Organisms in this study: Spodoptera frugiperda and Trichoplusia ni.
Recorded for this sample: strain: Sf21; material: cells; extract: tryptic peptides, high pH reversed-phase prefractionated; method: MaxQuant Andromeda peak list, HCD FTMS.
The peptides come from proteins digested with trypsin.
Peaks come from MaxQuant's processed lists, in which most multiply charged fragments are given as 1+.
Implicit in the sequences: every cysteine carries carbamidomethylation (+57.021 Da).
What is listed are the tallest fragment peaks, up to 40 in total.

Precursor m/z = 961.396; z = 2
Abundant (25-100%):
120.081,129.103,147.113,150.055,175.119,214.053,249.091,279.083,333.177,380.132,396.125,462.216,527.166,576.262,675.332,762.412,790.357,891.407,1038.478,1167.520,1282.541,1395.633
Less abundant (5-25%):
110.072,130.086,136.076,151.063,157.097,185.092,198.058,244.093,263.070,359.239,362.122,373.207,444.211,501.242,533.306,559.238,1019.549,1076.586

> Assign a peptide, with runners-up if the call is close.
TM[+15.9949]MM[+15.9949]IDEFTDVNEGEK 85%; else TM[+15.9949]M[+15.9949]MIDEFTDVNEGEK 10%

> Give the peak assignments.
249.09 = b2; 576.26 = y5; 1282.54 = y11; 675.33 = y6; 333.18 = y3; 1038.48 = y9; 279.08 = M[+15.9949]M internal; 147.11 = y1; 891.41 = y8; 380.13 = b3; 1395.63 = y12; 129.10 = y1-H2O; 527.17 = b4; 790.36 = y7; 1167.52 = y10; 120.08 = F immonium; 462.22 = y4; 185.09 = b2-CH4SO; 244.09 = NE internal; 130.09 = y1-NH3; 362.12 = b3-H2O; 444.21 = y4-H2O; 559.24 = y5-NH3

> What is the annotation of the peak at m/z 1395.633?
Peak at m/z 1395.633, assigned y12: the last 12 residues (IDEFTDVNEGEK), charge 1+.

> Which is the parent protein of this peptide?
SFRICE_008624 (SFRICE_008624, A0A2H1W2J5, Spodoptera frugiperda), residues 601 to 616 (shared; other genes: 2).

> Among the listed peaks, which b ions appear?
b2, b3 and b4.

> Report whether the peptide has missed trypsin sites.
No site was missed.